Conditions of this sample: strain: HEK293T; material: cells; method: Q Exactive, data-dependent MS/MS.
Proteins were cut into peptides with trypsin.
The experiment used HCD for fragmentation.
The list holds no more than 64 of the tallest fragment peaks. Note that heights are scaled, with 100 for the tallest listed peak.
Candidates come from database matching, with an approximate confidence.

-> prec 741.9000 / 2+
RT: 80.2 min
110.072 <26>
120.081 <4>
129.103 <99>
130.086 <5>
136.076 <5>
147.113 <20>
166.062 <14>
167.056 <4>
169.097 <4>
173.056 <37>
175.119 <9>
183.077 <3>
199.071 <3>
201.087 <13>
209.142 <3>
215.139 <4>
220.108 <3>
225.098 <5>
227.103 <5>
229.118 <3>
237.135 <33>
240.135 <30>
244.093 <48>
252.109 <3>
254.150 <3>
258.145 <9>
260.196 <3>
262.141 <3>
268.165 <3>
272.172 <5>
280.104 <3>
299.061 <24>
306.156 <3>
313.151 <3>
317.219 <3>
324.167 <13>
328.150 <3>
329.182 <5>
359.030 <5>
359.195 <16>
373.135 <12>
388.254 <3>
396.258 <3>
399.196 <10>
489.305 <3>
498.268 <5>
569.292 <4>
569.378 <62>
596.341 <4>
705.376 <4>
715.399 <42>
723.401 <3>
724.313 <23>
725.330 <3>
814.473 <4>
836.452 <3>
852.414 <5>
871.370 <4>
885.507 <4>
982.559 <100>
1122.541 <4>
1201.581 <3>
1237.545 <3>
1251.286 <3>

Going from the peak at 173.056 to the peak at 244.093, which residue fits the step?
Gap of 71.037 observed, consistent with residue mass 71.037 for alanine (A).

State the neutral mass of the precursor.
In daltons, 1481.785, from (m/z − 1.00728) × 2.

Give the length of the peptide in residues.
14 residues.

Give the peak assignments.
129.10	y1-H2O
130.09	y1-NH3
147.11	y1
173.06	b1
244.09	b2
260.20	y2
268.17	internal PAV
317.22	y3
328.15	internal PET
329.18	internal AEK
373.14	b3
388.25	y4
396.26	internal KPAV
489.31	y5
569.29	internal PETAGI
715.40	y7
814.47	y8
885.51	y9
982.56	y10

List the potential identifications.
[+43.0058]-EAEKPAVPETAGIK
Conf.: strong

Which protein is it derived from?
DNA methyltransferase 1-associated protein 1 (DMAP1, Q9NPF5), residues 298 to 311.